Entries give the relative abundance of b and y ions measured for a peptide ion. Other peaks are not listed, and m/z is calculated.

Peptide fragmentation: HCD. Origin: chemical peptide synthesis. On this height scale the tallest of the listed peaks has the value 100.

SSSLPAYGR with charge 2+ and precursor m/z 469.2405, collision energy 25
1) 763.410:13 [y7]
2) 676.378:5 [y6]
3) 563.294:100 [y5]
4) 466.241:3 [y4]
5) 395.204:2 [y3]
6) 375.187:3 [b4]
7) 338.692:2 [y6(2+)]
8) 282.150:23 [y5(2+)]
9) 262.103:11 [b3]
10) 175.071:7 [b2]

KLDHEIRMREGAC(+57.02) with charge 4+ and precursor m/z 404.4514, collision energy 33
1) 723.291:2 [y6]
2) 687.306:27 [y11(2+)]
3) 629.793:27 [y10(2+)]
4) 623.315:3 [b5]
5) 561.263:40 [y9(2+)]
6) 496.742:46 [y8(2+)]
7) 496.234:25 [y12(3+)]
8) 494.272:4 [b4]
9) 479.586:22 [b12(3+)]
10) 458.540:16 [y11(3+)]
11) 455.907:7 [b11(3+)]
12) 440.200:4 [y7(2+)]
13) 436.900:6 [b10(3+)]
14) 420.198:49 [y10(3+)]
15) 357.213:8 [b3]
16) 307.107:1 [y3]
17) 250.086:5 [y2]
18) 247.640:6 [b4(2+)]
19) 242.186:3 [b2]
20) 179.048:100 [y1]

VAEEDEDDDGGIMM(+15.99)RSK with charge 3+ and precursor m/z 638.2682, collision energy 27
1) 1010.476:2 [y9]
2) 907.364:67 [y16(2+)]
3) 895.449:7 [y8]
4) 871.846:100 [y15(2+)]
5) 840.330:6 [b15(2+)]
6) 807.325:39 [y14(2+)]
7) 742.803:36 [y13(2+)]
8) 685.290:12 [y12(2+)]
9) 668.322:2 [y5]
10) 620.768:13 [y11(2+)]
11) 563.255:6 [y10(2+)]
12) 544.225:2 [b5]
13) 505.742:4 [y9(2+)]
14) 448.228:5 [y8(2+)]
15) 429.198:3 [b4]
16) 300.155:7 [b3]
17) 234.145:6 [y2]
18) 171.113:33 [b2]
19) 147.113:2 [y1]

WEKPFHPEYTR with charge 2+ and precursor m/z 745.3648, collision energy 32
1) 1174.600:8 [y9]
2) 1046.505:100 [y8]
3) 949.453:9 [y7]
4) 825.404:7 [b6]
5) 802.384:13 [y6]
6) 665.325:42 [y5]
7) 652.325:4 [y10(2+)]
8) 587.804:30 [y9(2+)]
9) 523.756:20 [y8(2+)]
10) 475.230:3 [y7(2+)]
11) 439.230:4 [y3]
12) 401.696:7 [y6(2+)]
13) 316.129:9 [b2]
14) 175.119:6 [y1]

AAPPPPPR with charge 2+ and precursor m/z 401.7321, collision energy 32
1) 660.383:19 [y6]
2) 563.330:85 [y5]
3) 466.277:100 [y4]
4) 369.224:25 [y3]
5) 330.695:40 [y6(2+)]
6) 282.169:96 [y5(2+)]
7) 272.172:4 [y2]
8) 233.642:30 [y4(2+)]
9) 175.119:16 [y1]
10) 143.081:5 [b2]

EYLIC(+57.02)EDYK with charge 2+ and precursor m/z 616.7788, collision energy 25
1) 1103.508:1 [y8]
2) 940.444:37 [y7]
3) 827.360:55 [y6]
4) 714.276:100 [y5]
5) 554.246:10 [y4]
6) 552.258:2 [y8(2+)]
7) 519.281:2 [b4]
8) 470.726:10 [y7(2+)]
9) 425.203:5 [y3]
10) 414.184:10 [y6(2+)]
11) 406.197:12 [b3]
12) 310.176:13 [y2]
13) 293.113:25 [b2]
14) 147.113:3 [y1]

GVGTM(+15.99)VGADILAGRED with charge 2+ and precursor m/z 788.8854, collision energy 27
1) 1420.674:5 [y14]
2) 1262.604:13 [y12]
3) 1115.569:41 [y11]
4) 1101.561:4 [b12]
5) 1030.524:5 [b11]
6) 1016.501:100 [y10]
7) 959.479:17 [y9]
8) 917.440:6 [b10]
9) 888.442:25 [y8]
10) 804.356:5 [b9]
11) 773.415:19 [y7]
12) 760.375:2 [y15(2+)]
13) 722.367:5 [b15(2+)]
14) 710.840:12 [y14(2+)]
15) 689.329:4 [b8]
16) 682.330:8 [y13(2+)]
17) 660.331:35 [y6]
18) 657.845:3 [b14(2+)]
19) 631.806:9 [y12(2+)]
20) 618.292:3 [b7]
21) 561.270:14 [b6]
22) 547.247:44 [y5]
23) 476.210:39 [y4]
24) 462.202:14 [b5]
25) 419.188:4 [y3]
26) 315.166:8 [b4]
27) 214.119:3 [b3]
28) 157.097:5 [b2]

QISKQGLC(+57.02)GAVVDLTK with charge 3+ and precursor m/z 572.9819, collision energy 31
1) 1132.603:16 [y11]
2) 962.498:69 [y9]
3) 802.467:100 [y8]
4) 794.940:5 [y15(2+)]
5) 745.445:28 [y7]
6) 738.398:98 [y14(2+)]
7) 694.882:12 [y13(2+)]
8) 674.408:73 [y6]
9) 642.357:10 [b6]
10) 630.834:5 [y12(2+)]
11) 585.336:16 [b5]
12) 575.340:71 [y5]
13) 481.752:25 [y9(2+)]
14) 476.271:38 [y4]
15) 378.224:4 [b7(2+)]
16) 361.245:35 [y3]
17) 337.708:4 [y6(2+)]
18) 248.160:34 [y2]
19) 242.150:13 [b2]
20) 147.113:41 [y1]

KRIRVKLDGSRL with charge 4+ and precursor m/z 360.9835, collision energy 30
1) 660.367:2 [y6]
2) 653.457:1 [b5]
3) 577.362:1 [b10(2+)]
4) 547.283:42 [y5]
5) 533.846:2 [b9(2+)]
6) 505.335:4 [b8(2+)]
7) 447.822:16 [b7(2+)]
8) 432.257:100 [y4]
9) 394.735:2 [y7(2+)]
10) 391.280:53 [b6(2+)]
11) 386.244:2 [y10(3+)]
12) 375.235:23 [y3]
13) 356.233:2 [b9(3+)]
14) 348.549:1 [y9(3+)]
15) 337.226:25 [b8(3+)]
16) 327.232:10 [b5(2+)]
17) 298.884:11 [b7(3+)]
18) 288.203:7 [y2]
19) 277.698:5 [b4(2+)]
20) 274.145:2 [y5(2+)]
21) 216.632:1 [y4(2+)]
22) 132.102:3 [y1]

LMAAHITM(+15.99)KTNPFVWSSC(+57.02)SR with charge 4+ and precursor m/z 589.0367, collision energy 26
1) 915.437:3 [y15(2+)]
2) 885.432:3 [b8]
3) 881.393:28 [y7]
4) 786.407:44 [b14(2+)]
5) 782.325:100 [y6]
6) 747.352:12 [y19(3+)]
7) 736.873:31 [b13(2+)]
8) 703.672:6 [y18(3+)]
9) 697.999:3 [b18(3+)]
10) 663.339:6 [b12(2+)]
11) 656.314:6 [y16(3+)]
12) 614.812:19 [b11(2+)]
13) 596.246:97 [y5]
14) 586.634:6 [b15(3+)]
15) 563.261:3 [y9(2+)]
16) 524.265:6 [b5]
17) 509.214:38 [y4]
18) 491.584:6 [b13(3+)]
19) 443.220:6 [b8(2+)]
20) 442.562:9 [b12(3+)]
21) 422.182:16 [y3]
22) 391.666:16 [y6(2+)]
23) 316.169:3 [b3]
24) 298.626:6 [y5(2+)]
25) 262.151:9 [y2]
26) 245.132:19 [b2]
27) 175.119:6 [y1]

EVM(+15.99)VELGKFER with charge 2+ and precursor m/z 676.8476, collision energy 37
1) 1124.577:7 [y9]
2) 977.541:66 [y8]
3) 878.473:100 [y7]
4) 749.430:90 [y6]
5) 636.346:88 [y5]
6) 579.325:12 [y4]
7) 562.792:7 [y9(2+)]
8) 489.274:5 [y8(2+)]
9) 475.222:4 [b4]
10) 451.230:23 [y3]
11) 439.740:3 [y7(2+)]
12) 376.154:35 [b3]
13) 375.219:5 [y6(2+)]
14) 318.677:2 [y5(2+)]
15) 304.162:8 [y2]
16) 229.118:29 [b2]
17) 175.119:37 [y1]

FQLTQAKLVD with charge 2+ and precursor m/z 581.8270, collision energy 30
1) 1029.609:2 [b9]
2) 1015.578:2 [y9]
3) 930.541:20 [b8]
4) 887.520:41 [y8]
5) 817.457:6 [b7]
6) 774.436:27 [y7]
7) 689.362:6 [b6]
8) 673.388:9 [y6]
9) 618.325:2 [b5]
10) 545.329:12 [y5]
11) 515.308:2 [b9(2+)]
12) 508.293:2 [y9(2+)]
13) 490.266:4 [b4]
14) 474.292:12 [y4]
15) 465.774:8 [b8(2+)]
16) 444.263:1 [y8(2+)]
17) 409.232:4 [b7(2+)]
18) 389.218:13 [b3]
19) 346.197:2 [y3]
20) 276.134:100 [b2]
21) 233.113:12 [y2]
22) 134.045:5 [y1]